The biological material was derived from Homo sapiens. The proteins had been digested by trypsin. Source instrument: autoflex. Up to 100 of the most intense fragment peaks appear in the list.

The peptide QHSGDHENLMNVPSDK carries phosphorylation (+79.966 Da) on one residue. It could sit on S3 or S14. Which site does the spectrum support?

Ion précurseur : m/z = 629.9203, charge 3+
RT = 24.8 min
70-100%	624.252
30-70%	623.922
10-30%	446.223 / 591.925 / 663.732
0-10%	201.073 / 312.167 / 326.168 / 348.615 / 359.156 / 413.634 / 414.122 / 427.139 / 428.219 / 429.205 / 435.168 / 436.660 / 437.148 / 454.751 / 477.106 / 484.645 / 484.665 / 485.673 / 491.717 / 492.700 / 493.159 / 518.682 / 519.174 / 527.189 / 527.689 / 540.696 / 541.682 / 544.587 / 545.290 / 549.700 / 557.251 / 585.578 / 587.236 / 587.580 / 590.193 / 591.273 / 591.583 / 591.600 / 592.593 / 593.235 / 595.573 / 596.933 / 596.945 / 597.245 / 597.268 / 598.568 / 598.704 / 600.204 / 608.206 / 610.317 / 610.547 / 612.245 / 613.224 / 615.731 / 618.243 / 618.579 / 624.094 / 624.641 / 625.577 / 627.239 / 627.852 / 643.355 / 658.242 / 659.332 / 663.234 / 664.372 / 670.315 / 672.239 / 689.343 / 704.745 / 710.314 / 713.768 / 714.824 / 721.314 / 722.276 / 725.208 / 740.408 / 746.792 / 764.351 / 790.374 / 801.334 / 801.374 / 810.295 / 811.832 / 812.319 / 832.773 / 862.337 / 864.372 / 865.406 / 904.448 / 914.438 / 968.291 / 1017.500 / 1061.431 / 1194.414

The site of modification is S3; the peptide is QHS(+79.97)GDHENLMNVPSDK. With the modification on S3 there is a fit to y4 at 446.223, y6 at 659.332 and y7 at 790.374; with it on S14 there is not.

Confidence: 99%
Identified fragments:
- y4, 446.223
- y5, 545.290
- y6, 659.332
- y7, 790.374
- y9, 1017.500
- y14(2+), 811.832
- y15(3+), 587.236
- b8(2+), 493.159
- b9(2+), 549.700
- b11(2+), 672.239
- b6-NH3, 725.208
- b8-NH3, 968.291
- b8-NH3(2+), 484.645
- b9-H2O(2+), 540.696
- b11-H2O(2+), 663.234
- b11-NH3(2+), 663.732
- b13-H3PO4(2+), 721.314
- parent-H3PO4(3+), 597.268
- parent-H2O(3+), 623.922
- parent-NH3(3+), 624.252